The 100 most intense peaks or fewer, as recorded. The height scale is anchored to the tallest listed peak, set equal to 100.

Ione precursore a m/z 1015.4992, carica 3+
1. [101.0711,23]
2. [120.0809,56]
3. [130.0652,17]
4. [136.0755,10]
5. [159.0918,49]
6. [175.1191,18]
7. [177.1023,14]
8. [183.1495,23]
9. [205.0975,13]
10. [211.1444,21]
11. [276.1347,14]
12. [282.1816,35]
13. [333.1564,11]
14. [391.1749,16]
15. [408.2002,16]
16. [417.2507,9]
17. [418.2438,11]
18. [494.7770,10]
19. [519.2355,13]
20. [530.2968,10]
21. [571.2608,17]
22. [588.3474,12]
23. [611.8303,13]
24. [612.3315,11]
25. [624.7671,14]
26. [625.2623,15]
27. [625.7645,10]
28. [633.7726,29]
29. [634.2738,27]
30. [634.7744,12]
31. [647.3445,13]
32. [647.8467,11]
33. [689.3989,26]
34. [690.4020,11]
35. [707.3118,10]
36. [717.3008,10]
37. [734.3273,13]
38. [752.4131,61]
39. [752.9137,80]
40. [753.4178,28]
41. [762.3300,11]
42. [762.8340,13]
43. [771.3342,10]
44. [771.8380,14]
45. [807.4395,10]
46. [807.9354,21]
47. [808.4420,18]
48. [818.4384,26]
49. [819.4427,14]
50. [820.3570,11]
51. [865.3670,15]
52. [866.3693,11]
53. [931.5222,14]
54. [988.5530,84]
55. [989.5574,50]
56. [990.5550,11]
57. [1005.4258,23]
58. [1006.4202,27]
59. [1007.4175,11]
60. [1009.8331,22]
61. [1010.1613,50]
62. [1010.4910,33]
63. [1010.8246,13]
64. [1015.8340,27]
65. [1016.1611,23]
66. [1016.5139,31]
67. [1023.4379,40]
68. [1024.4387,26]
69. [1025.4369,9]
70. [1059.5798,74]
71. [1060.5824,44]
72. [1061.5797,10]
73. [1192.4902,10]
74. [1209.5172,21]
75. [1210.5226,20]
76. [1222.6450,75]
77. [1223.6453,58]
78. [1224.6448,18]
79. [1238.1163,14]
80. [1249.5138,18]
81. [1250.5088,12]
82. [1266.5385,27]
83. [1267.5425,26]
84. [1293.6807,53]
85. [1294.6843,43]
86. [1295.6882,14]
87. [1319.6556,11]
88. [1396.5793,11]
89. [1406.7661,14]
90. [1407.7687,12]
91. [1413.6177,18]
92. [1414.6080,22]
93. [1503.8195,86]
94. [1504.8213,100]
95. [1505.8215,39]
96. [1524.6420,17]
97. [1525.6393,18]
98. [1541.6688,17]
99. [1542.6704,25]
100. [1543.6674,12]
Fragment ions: 175.1191 y1 +R, 418.2438 y3 +KD, 588.3474 y5 +GL, 689.3989 y6 +T, 818.4384 y7 +E, 931.5222 y8 +L, 988.5530 y9 +G, 494.7770 y9++, 1059.5798 y10 +A, 530.2968 y10++, 1222.6450 y11 +Y, 611.8303 y11++, 1293.6807 y12 +A, 647.3445 y12++, 1406.7661 y13 +L, 1503.8195 y14 +P, 752.4131 y14++, 408.2002 b4, 571.2608 b5 +Y, 734.3273 b6 +Y, 865.3670 b7 +M, 1023.4379 b9 +SA, 1209.5172 b10 +W, 1266.5385 b11 +G, 633.7726 b11++, 1413.6177 b12 +F, 707.3118 b12++, 1541.6688 b13 +Q, 771.3342 b13++, 807.4395 y15-H2O++, 807.9354 y15-NH3++, 391.1749 b4-NH3, 717.3008 b6-NH3, 1005.4258 b9-H2O, 1006.4202 b9-NH3, 1192.4902 b10-NH3, 1249.5138 b11-NH3, 624.7671 b11-H2O++, 625.2623 b11-NH3++, 1396.5793 b12-NH3, 1524.6420 b13-NH3, 762.3300 b13-H2O++, 101.0711 a1, 177.1023 internal-GF-CO, 183.1495 internal-PL-CO, 205.0975 internal-GF, 211.1444 internal-PL, 276.1347 internal-FQ, 282.1816 internal-PLA, 333.1564 internal-GFQ, 519.2355 internal-WGFQ, 120.0809 Imm-F, 136.0755 Imm-Y, 159.0918 Imm-W, 612.3315 y11++ isotope, 625.7645 b11-NH3++ isotope, 634.2738 b11++ isotope, 634.7744 b11++ 2nd isotope, 647.8467 y12++ isotope, 690.4020 y6 isotope, 752.9137 y14++ isotope, 753.4178 y14++ 2nd isotope, 762.8340 b13-H2O++ isotope, 771.8380 b13++ isotope, 808.4420 y15-NH3++ isotope, 819.4427 y7 isotope, 866.3693 b7 isotope, 989.5574 y9 isotope, 990.5550 y9 2nd isotope, 1007.4175 b9-NH3 isotope, 1024.4387 b9 isotope, 1025.4369 b9 2nd isotope, 1060.5824 y10 isotope, 1061.5797 y10 2nd isotope, 1210.5226 b10 isotope, 1223.6453 y11 isotope, 1224.6448 y11 2nd isotope, 1250.5088 b11-NH3 isotope, 1267.5425 b11 isotope, 1294.6843 y12 isotope, 1295.6882 y12 2nd isotope, 1407.7687 y13 isotope, 1504.8213 y14 isotope, 1505.8215 y14 2nd isotope, 1525.6393 b13-NH3 isotope, 1542.6704 b13 isotope, 1543.6674 b13 2nd isotope
Sequences that fit:
#1 QAAHYYMSAWGFQPLAYAGLETGLKDR | confident, 99%
Chemical formula: C140H202N36O39S
Calculated mass: 3043.4651 Da
Precursor mass error: +3.5 ppm
Intensity explained: 88%
Cleavages seen: 20 of 26
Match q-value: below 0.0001
From protein: 4-hydroxyphenylpyruvate dioxygenase (Celly_1077, F0REV1)
Position in protein: 39-65
Stretches of unproven order: Q1-H4, S8-A9, G23-L24, K25-D26

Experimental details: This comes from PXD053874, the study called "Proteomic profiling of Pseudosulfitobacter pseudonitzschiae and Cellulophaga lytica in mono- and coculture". Species listed for the study: Cellulophaga lytica and Pseudosulfitobacter pseudonitzschiae. Experimental condition: material: cells from agar colonies; medium: RMAR agar (1.2% agar). Digestion: trypsin. Run on Orbitrap Exploris 480, fragmented with HCD.